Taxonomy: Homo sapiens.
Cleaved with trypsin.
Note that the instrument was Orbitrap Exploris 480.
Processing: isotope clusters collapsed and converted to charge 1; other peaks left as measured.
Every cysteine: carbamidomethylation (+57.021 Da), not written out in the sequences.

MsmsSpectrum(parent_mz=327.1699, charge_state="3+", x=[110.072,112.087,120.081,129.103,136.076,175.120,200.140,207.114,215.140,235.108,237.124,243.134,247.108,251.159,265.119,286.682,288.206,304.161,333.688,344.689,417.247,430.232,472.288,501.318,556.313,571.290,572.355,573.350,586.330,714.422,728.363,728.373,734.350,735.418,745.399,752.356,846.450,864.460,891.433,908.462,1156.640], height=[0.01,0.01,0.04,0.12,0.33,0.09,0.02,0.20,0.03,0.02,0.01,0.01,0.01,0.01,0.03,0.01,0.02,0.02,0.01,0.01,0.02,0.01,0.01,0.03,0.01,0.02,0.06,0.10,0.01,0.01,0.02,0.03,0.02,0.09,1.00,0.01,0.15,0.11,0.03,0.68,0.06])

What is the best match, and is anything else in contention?
AYGDRIER
Probability correct: 99%

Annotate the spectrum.
175.120 y1; 304.161 y2; 417.247 y3; 573.350 y4; 344.689 y5^2; 745.399 y6; 908.462 y7; 235.108 b2; 728.373 y6-NH3; 891.433 y7-NH3; 207.114 a2; 215.140 internal-IE-CO; 243.134 internal-IE; 112.087 imm R-NH3; 136.076 imm Y

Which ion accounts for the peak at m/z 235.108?
The peak at m/z 235.108 belongs to b2, i.e. the first 2 residues (AY), charge 1+.

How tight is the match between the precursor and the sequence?
The error is -0.4 ppm, given a calculated m/z of 327.1700.

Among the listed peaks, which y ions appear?
y1, y2, y3, y4, y5, y6 and y7.

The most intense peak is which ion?
mz=745.399; ion=y6; description=the last 6 residues (GDRIER), charge 1+